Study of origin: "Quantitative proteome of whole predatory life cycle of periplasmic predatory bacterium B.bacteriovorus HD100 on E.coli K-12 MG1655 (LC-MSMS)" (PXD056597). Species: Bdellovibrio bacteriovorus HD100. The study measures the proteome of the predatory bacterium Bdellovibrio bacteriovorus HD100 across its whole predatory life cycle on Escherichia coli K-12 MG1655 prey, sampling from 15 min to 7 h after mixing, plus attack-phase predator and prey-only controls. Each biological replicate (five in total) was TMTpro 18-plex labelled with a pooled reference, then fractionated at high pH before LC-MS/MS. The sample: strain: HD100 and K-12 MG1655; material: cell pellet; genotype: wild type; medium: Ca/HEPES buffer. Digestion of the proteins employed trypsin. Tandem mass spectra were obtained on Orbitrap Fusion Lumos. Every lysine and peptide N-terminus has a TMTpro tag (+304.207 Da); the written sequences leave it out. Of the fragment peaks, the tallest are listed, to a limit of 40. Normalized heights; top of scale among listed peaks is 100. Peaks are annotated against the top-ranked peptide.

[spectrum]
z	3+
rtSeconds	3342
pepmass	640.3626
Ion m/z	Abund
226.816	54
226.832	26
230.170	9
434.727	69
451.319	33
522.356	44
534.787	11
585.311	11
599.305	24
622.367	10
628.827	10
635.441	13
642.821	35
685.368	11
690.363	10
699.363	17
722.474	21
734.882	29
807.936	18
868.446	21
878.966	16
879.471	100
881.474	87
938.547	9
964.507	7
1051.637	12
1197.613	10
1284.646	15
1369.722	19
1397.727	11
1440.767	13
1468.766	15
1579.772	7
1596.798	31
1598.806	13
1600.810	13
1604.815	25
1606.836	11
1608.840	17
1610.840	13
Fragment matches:
451.319	y1 +K
522.356	y2 +A
635.441	y3 +L
722.474	y4 +S
938.547	y6 +SE
1051.637	y7 +I
868.446	b4
434.727	b4^2+
534.787	b6^2+ +IS
1197.613	b7 +E
599.305	b7^2+
1284.646	b8 +S
642.821	b8^2+
1397.727	b9 +L
699.363	b9^2+
1468.766	b10 +A
734.882	b10^2+
964.507	b5-NH3
690.363	b9-H2O^2+
1369.722	a9
1440.767	a10
What it could be:
* YREDISESLAK (secure)
Modified residues: only the fixed ones
Molecular formula: C72[13C]14H141N17[15N]4O27
Theoretical neutral mass: 1918.0657 Da
Precursor mass error: +0.1 ppm
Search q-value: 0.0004
From protein: Oxidoreductase (Bd2890, Q6MJ93)
Organism: Bdellovibrio bacteriovorus